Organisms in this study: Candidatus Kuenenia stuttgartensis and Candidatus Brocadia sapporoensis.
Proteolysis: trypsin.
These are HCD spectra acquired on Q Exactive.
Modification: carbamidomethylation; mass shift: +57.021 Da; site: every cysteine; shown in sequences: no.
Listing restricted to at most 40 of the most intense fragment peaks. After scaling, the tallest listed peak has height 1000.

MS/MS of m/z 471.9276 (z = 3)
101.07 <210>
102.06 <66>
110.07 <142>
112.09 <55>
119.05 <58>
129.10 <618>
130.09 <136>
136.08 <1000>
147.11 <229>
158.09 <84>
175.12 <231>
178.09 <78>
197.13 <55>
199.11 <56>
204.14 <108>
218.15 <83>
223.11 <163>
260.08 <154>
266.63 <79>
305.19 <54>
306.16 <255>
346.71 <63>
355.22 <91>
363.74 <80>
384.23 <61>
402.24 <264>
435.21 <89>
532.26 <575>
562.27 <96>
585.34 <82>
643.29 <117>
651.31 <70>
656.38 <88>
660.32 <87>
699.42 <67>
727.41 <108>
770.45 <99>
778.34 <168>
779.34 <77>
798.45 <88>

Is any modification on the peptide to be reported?
None to report.

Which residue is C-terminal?
Arginine, i.e. R.

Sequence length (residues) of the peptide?
It contains 11 residues.

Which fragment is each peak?
175.12: y1 +R
306.16: y2 +M
435.21: y3 +E
532.26: y4 +P
266.63: y4^2+
660.32: y5 +Q
129.10: b2^2+ +KK
158.09: y1-17
643.29: y5-17
101.07: imm Q
102.06: imm E
112.09: imm R-17

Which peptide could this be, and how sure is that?
1. KKQQQLQPEMR, probability 99%